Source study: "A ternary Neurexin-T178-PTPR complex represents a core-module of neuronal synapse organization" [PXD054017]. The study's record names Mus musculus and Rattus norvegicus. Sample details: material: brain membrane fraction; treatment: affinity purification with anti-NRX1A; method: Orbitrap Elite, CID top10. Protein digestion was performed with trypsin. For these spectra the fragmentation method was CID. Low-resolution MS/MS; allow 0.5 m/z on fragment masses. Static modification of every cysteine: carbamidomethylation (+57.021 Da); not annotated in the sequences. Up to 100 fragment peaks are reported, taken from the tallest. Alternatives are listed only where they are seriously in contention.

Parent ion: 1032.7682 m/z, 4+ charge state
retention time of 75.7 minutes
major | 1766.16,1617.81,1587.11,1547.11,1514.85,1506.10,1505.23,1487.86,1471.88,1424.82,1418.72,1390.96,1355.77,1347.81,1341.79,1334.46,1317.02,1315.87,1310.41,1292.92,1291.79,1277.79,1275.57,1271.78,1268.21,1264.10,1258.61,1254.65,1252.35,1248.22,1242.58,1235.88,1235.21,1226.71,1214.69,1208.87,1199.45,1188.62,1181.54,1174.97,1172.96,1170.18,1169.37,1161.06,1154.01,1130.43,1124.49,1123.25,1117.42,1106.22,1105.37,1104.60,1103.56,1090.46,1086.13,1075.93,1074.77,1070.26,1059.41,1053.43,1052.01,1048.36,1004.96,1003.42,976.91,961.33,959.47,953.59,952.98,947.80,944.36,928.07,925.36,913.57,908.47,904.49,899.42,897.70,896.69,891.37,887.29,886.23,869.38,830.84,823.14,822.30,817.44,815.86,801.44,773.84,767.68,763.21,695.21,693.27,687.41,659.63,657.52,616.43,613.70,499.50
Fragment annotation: y5 = 616.43, y6 = 687.41, y8 = 913.57, y11 = 1226.71, y12 = 1341.79, y14 = 1617.81, y15++ = 891.37, y16++ = 947.80, y18++ = 1048.36, y19++ = 1104.60, y20++ = 1169.37, y22++ = 1291.79, y23++ = 1355.77, y30+++ = 1161.06, y31+++ = 1214.69, b7 = 763.21, b10 = 1103.56, b12 = 1347.81, b13 = 1418.72, b15++ = 830.84, b16++ = 896.69, b17++ = 961.33
Match: ISSSLCDPKDPFAQNMEISNLYIYDTVLLLANAFHK (very strong, 99%)
Molecular formula: C186H287N45O57S2
Error: +1.3 ppm
From protein: Glutamate receptor ionotropic, delta-2 (Grid2, Q61625)
Species: Mus musculus
Precursor neutral mass: 4127.044 Da